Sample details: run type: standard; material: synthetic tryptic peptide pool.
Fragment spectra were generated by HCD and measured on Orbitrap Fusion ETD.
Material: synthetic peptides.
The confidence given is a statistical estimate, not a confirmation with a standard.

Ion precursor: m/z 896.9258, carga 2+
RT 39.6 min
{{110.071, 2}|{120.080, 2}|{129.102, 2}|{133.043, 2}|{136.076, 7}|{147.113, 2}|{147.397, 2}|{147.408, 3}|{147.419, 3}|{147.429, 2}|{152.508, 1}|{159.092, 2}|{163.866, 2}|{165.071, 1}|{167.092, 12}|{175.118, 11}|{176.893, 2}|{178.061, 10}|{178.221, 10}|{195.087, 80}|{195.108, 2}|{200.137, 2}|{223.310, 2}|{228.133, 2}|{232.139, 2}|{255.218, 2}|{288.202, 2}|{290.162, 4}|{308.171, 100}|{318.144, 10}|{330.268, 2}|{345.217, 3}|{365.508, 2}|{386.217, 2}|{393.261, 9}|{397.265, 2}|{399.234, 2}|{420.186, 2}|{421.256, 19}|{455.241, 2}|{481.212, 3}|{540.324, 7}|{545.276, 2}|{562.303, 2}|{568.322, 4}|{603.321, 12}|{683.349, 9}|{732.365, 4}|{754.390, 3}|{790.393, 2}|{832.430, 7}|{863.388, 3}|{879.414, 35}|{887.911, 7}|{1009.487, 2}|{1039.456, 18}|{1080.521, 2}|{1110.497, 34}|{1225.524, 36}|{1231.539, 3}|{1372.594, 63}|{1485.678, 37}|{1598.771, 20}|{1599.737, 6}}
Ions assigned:
175.118	y1
232.139	y2
603.321	y6
732.365	y7
1039.456	y9
1110.497	y10
1225.524	y11
1372.594	y12
1485.678	y13
1598.771	y14
195.087	b2
308.171	b3
421.256	b4
568.322	b5
683.349	b6
754.390	b7
290.162	b3-H2O
167.092	a2
393.261	a4
540.324	a5
887.911	parent-H2O++
200.137	internal NL-CO
228.133	internal NL
110.071	H immonium
120.080	F immonium
133.043	C(cam) immonium
Ranked matches:
1) GHLIFDAC[Carbamidomethyl]FESGNLGR	high
Mods: carbamidomethylation on C8
Chemical formula: C78H117N23O24S
Monoisotopic mass: 1791.8363 Da
Matched intensity: 77%
Measured neutral mass: 1791.837 Da
Order taken from the database: G1-H2, C8-F9, S11-L14